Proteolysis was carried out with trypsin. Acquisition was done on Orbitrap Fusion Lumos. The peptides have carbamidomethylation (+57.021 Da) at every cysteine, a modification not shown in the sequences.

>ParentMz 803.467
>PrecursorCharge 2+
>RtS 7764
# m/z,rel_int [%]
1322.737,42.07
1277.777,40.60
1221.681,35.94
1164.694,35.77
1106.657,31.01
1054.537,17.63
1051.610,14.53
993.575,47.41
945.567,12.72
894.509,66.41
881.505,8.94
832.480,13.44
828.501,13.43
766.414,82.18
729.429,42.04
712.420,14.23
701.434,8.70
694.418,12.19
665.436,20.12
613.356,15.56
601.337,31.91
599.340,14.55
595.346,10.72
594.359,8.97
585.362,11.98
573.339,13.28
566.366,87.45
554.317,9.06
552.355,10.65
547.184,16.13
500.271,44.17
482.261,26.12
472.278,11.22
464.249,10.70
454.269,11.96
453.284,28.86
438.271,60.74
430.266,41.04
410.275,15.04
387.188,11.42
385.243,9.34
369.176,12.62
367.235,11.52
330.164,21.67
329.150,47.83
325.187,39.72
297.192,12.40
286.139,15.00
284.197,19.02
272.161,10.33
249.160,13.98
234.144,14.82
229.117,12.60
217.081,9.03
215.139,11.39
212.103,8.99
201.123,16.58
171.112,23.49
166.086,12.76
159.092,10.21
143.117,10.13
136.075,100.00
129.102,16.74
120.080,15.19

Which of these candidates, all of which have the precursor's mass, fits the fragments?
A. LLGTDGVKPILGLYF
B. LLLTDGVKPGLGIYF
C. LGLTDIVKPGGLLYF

Option C.

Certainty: 0.99
Annotated peaks: 166.086 y1+, 329.150 y2+, 766.414 y7+, 894.509 y8+, 993.575 y9+, 1106.657 y10+, 1221.681 y11+, 1322.737 y12+, 171.112 b2+, 284.197 b3+, 385.243 b4+, 500.271 b5+, 613.356 b6+, 712.420 b7+, 1051.610 b11+, 1164.694 b12+, 1277.777 b13+, 367.235 b4-H2O+, 482.261 b5-H2O+, 595.346 b6-H2O+, 694.418 b7-H2O+, 143.117 a2+, 472.278 a5+, 585.362 a6+, 201.123 int. DI-CO, 212.103 int. PGG, 215.139 int. LT, 217.081 int. TD, 229.117 int. DI, 272.161 int. GLT, 325.187 int. PGGL, 330.164 int. LTD, 387.188 int. GLTD, 438.271 int. PGGLL, 120.080 imm F, 136.075 imm Y